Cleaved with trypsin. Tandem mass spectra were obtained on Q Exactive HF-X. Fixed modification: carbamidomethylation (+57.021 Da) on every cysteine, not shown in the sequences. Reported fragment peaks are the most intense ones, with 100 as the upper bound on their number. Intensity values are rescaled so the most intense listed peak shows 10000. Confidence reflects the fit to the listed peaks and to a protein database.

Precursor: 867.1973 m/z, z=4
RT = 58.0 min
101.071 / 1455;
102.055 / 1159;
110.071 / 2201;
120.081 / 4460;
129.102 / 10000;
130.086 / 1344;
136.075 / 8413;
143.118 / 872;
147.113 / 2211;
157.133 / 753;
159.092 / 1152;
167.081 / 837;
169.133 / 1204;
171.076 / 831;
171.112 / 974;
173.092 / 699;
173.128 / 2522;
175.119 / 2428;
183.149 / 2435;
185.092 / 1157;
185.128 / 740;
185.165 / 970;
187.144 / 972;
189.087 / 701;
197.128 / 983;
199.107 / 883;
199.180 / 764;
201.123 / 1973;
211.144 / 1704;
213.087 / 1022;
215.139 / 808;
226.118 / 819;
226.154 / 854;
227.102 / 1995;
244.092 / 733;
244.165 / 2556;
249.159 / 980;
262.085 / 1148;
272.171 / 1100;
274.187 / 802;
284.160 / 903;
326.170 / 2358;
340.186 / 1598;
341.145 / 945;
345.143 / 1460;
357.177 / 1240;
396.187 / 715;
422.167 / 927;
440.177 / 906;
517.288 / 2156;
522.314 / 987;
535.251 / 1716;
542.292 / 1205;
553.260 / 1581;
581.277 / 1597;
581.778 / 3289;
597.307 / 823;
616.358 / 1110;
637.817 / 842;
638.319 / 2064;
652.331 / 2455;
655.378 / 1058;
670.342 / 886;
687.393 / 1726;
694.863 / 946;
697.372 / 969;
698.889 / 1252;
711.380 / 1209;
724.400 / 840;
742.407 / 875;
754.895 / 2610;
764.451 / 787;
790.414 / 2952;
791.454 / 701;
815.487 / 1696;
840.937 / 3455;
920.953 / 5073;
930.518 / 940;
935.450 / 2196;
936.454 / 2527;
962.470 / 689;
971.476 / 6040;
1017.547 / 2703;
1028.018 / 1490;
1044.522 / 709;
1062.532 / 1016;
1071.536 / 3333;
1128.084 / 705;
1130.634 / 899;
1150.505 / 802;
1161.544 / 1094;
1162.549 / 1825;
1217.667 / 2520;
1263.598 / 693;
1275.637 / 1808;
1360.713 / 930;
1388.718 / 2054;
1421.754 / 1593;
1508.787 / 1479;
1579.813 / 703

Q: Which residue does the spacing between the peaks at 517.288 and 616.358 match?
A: The observed gap, 99.070, agrees with the residue mass of valine (V), 99.068.

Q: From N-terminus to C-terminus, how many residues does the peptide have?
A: Residue count: 33.

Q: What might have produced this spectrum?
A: ESGPSLVKPSQTLSLTCTASGFSLSDKAVGWVR (prob. 99%)

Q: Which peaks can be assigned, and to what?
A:
y18++ 971.476
y17++ 920.953
immonium F 120.081
y16++ 840.937
y20++ 1071.536
y15++ 790.414
y9 1017.547
y14++ 754.895
SL-CO internal 173.128
y11 1217.667
b7-H2O 652.331
y1 175.119
y4 517.288
SL internal 201.123
y6 687.393
y7 815.487
y13 1421.754
b6-H2O 553.260
y19++ 1028.018
y14 1508.787
immonium Q 101.071
y13++ 711.380
a1 102.055
PS internal 185.092
immonium W 159.092
TC internal 262.085
y5 616.358
y20-H2O++ 1062.532
TL-H2O internal 197.128
AV internal 171.112
TL-CO internal 187.144
b14-H2O++ 697.372
y8 930.518
b5-H2O 440.177
y10 1130.634
b7 670.342
AV-CO internal 143.118
KP internal 226.154
PS-H2O internal 167.081
b12-H2O++ 597.307
TL internal 215.139
y2 274.187
y21++ 1128.084
y15 1579.813
a2 189.087
TA internal 173.092
y18-H2O++ 962.470

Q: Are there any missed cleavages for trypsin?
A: The count is 1, after K27.

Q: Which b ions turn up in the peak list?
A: b7.

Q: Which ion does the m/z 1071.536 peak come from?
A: The peak at m/z 1071.536 is y20++: the last 20 residues (SLTCTASGFSLSDKAVGWVR), charge 2+.

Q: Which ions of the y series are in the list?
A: y1, y2, y4, y5, y6, y7, y8, y9, y10, y11, y13, y14, y15, y16, y17, y18, y19, y20 and y21.